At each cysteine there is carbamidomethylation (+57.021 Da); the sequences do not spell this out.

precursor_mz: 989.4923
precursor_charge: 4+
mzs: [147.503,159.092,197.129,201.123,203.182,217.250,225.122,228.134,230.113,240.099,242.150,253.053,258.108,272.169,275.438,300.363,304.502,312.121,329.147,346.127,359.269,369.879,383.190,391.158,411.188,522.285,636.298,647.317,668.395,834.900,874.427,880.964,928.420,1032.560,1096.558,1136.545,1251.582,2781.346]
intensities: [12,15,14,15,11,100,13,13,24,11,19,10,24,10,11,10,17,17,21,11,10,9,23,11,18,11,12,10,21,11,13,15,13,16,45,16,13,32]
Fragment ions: [(359.27, "y3"), (668.40, "y6"), (1096.56, "y10"), (2781.35, "y25"), (258.11, "b2"), (329.15, "b3"), (240.10, "b2-H2O"), (312.12, "b3-NH3"), (411.19, "b4-NH3"), (834.90, "b15-H2O++"), (230.11, "a2"), (391.16, "int. FEN")]
Suggested sequence: QEAVFENLDKPGETQVISYEMLHVTPPM[Oxidation]SPPDVLK (60%)

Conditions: Species: Homo sapiens. Conditions of this sample: material: cells; extract: streptavidin pull-down of biotinylated proteins. The proteins had been digested by trypsin. The mass spectrometer used for acquisition was Q Exactive HF. The software merged each recognised isotope cluster into one peak at charge 1.